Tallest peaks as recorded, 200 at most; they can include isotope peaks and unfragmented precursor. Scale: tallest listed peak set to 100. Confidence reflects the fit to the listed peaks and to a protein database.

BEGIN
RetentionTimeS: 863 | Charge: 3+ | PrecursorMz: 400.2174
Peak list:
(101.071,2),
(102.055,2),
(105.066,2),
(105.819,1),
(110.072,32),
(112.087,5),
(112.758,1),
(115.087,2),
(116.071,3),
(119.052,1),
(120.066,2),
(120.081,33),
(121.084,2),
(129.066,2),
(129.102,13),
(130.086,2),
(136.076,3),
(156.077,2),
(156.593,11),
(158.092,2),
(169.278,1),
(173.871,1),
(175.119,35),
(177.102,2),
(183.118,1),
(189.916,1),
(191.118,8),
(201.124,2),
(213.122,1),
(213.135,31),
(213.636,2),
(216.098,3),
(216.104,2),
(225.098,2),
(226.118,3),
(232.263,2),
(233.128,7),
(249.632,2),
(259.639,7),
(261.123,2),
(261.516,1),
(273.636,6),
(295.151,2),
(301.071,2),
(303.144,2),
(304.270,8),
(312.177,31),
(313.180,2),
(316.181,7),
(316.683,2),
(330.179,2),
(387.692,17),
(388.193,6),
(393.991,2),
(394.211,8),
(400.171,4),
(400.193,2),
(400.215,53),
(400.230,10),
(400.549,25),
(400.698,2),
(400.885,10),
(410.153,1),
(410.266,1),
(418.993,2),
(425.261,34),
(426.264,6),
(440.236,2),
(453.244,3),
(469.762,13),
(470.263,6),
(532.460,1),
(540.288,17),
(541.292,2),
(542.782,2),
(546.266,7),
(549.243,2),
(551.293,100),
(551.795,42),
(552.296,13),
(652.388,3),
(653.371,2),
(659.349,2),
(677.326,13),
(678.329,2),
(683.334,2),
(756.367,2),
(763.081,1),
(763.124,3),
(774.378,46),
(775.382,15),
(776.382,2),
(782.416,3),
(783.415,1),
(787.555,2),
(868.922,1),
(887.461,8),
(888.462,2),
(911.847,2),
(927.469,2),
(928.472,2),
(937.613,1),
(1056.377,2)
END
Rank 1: PYRELDIHR - almost certain
Formula: C53H83N17O15; Calculated mass: 1197.6255 Da; Error: +4.1 ppm; Intensity explained: 76%; Protein's organism: Homo sapiens
Interpreted peaks:
102.055  immonium E
110.072  immonium H
112.087  immonium R-NH3
136.076  immonium Y
156.593  y2++
158.092  y1-NH3
175.119  y1
213.135  y3++
213.636  y3++ M+1
233.128  a2
261.123  b2
273.636  b4++
295.151  y2-NH3
312.177  y2
313.180  y2 M+1
330.179  b5++
387.692  b6++
388.193  b6++ M+1
394.211  prec-H2O+++
400.215  prec+++
400.549  prec+++ M+1
400.885  prec+++ M+2
425.261  y3
426.264  y3 M+1
469.762  y7++
470.263  y7++ M+1
540.288  y4
541.292  y4 M+1
542.782  y8-NH3++
546.266  b4
551.293  y8++
551.795  y8++ M+1
552.296  y8++ M+2
653.371  y5
659.349  b5
756.367  b6-H2O
774.378  b6
775.382  b6 M+1
776.382  b6 M+2
782.416  y6
783.415  y6 M+1
887.461  b7
888.462  b7 M+1

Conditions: The biological source of the sample is Homo sapiens. Sample details: strain: U2OS; material: cells; extract: SUMO-modified peptides enriched; method: Q Exactive HF, fractionated; fraction: fraction 6. Fragmentation by HCD.